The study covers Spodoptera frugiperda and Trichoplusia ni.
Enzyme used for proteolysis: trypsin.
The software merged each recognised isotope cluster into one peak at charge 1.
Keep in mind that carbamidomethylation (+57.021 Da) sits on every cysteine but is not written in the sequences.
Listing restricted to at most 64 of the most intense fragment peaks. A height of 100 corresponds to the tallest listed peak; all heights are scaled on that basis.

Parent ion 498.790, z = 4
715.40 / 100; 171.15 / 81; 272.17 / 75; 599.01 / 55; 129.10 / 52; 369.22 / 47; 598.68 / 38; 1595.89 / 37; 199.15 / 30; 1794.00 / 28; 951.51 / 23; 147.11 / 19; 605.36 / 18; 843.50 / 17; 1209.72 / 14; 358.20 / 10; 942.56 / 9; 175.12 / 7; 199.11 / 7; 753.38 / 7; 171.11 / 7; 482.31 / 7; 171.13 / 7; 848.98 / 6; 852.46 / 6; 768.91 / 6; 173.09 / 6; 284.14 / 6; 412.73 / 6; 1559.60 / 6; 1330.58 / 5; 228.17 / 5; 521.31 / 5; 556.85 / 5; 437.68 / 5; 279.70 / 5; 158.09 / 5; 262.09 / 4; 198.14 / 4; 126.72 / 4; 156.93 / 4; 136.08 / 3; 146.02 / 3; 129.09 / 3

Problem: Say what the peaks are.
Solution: 715.40 [y7], 171.15 [a2], 599.01 [y17^3 13C], 129.10 [y1-18], 598.68 [y17^3], 1595.89 [y15], 199.15 [b2], 1794.00 [y17], 951.51 [b9], 147.11 [y1], 605.36 [y12^2], 843.50 [y8], 1209.72 [y12], 358.20 [y7^2], 942.56 [y9], 199.11 [int PT], 171.11 [int AV], 848.98 [y16^2], 228.17 [int VK], 521.31 [y10^2], 556.85 [y11^2]

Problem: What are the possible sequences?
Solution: VVPTKEEPAVVKPEAASIK (very strong, 99%)

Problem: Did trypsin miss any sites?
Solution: The chain stayed uncut after K5, which makes 1.

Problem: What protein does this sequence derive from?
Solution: Uncharacterized protein LOC113496173 isoform X1 (LOC113496173, A0A7E5VRZ5, Trichoplusia ni), residues 291 to 309.

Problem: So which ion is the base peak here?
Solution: Peak m/z 715.40 -> y7: the last 7 residues (PEAASIK), charge 1+.